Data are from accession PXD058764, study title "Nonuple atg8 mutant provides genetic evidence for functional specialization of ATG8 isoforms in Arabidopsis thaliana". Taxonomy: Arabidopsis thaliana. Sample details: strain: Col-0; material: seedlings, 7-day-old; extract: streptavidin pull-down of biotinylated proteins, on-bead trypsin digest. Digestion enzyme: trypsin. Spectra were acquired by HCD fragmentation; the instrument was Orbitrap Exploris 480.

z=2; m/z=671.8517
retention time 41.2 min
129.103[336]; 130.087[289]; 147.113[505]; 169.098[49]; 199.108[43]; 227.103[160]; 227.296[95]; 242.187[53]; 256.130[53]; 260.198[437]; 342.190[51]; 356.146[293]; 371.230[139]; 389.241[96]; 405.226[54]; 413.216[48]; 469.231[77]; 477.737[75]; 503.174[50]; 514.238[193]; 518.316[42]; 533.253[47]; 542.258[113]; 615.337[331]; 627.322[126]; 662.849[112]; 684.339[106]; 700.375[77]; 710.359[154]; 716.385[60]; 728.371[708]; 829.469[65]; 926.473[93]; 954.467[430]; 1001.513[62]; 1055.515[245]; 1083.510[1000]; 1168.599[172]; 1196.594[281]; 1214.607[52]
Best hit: ANRGDLTPEELK
ID confidence: 0.99
Other contenders: none close
Theoretical neutral mass: 1341.6888 Da | Precursor error: +0.0 ppm | Share of listed intensity explained: 93% | Backbone bonds with an ion: 8 of 11 | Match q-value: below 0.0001 | Observed mass: 1341.689 Da
Assigned peaks:
mz,ion
1083.510,b10+
728.371,b7+
147.113,y1+
260.198,y2+
954.467,b9+
129.103,y1-H2O+
615.337,y5+
356.146,internal-PEE
130.087,y1-NH3+
1196.594,b11+
1055.515,a10+
514.238,b5+
1168.599,a11+
227.103,internal-PE
710.359,b7-H2O+
371.230,y3-H2O+
627.322,b6+
542.258,b10++
662.849,prec-H2O++
389.241,y3+
926.473,a9+
700.375,a7+
469.231,internal-PEEL
477.737,b9++
829.469,y7+
1001.513,y9+
716.385,y6+
242.187,y2-H2O+
342.190,b3+
413.216,b8++
533.253,b10-H2O++
199.108,internal-TP